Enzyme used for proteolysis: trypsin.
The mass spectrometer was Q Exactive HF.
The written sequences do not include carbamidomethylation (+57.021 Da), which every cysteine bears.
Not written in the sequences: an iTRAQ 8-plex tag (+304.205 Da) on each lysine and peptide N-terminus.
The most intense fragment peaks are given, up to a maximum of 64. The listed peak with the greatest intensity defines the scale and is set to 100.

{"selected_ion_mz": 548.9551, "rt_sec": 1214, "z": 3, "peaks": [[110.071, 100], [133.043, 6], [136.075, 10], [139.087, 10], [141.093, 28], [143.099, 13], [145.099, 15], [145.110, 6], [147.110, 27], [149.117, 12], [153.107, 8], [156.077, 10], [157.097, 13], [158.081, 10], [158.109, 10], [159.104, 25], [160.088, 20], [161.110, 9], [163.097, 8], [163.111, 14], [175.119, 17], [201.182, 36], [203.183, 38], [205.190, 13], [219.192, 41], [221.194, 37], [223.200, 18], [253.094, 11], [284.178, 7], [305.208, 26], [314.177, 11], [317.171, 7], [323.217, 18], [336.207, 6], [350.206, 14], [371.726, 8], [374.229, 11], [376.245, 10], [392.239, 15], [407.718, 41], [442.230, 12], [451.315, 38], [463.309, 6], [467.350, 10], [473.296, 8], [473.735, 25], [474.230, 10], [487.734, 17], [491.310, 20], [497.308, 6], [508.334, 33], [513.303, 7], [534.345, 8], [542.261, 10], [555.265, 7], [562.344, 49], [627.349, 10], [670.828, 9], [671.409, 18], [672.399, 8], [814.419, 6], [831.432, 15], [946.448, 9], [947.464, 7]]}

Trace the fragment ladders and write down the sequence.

For the precursor at m/z 548.9551 in charge state 3+, the neutral mass is 1643.843 Da.

Reading from the C-terminal end, the y series starts at water plus a proton (19.018):
y1 451.315: +432.297 = K(+304.21)
y2 508.334: +57.019 = G
y3 671.409: +163.075 = Y
y4 831.432: +160.023 = C(+57.02)
y5 946.448: +115.016 = D
The gap from the last y ion to the whole peptide (MH+) is 698.40, which corresponds to an unread stretch

b series from the N-terminal end, starting value H+ (1.007):
b1 392.239: +391.232 = S with the terminal +304.21
b2 491.310: +99.071 = V
b3 562.344: +71.034 = A

Given the precursor mass, the b ion at 562.344 and the y ion at 946.448 break bonds that are 137.07 apart: H

SVAHDCYGK matches; calculated mass 1643.855 Da.

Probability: 99%
What each peak is: 110.071 -> immonium H; 562.344 -> b3; 407.718 -> b5(2+); 451.315 -> y1; 508.334 -> y2; 305.208 -> cleaved tag; 473.735 -> y5(2+); 491.310 -> b2; 671.409 -> y3; 487.734 -> b6(2+); 392.239 -> b1; 831.432 -> y4; 350.206 -> b4(2+); 136.075 -> immonium Y; 542.261 -> y6(2+); 946.448 -> y5; 473.296 -> b2-H2O; 534.345 -> a3; 463.309 -> a2; 814.419 -> y4-NH3; 133.043 -> immonium C(cam); 336.207 -> y3(2+)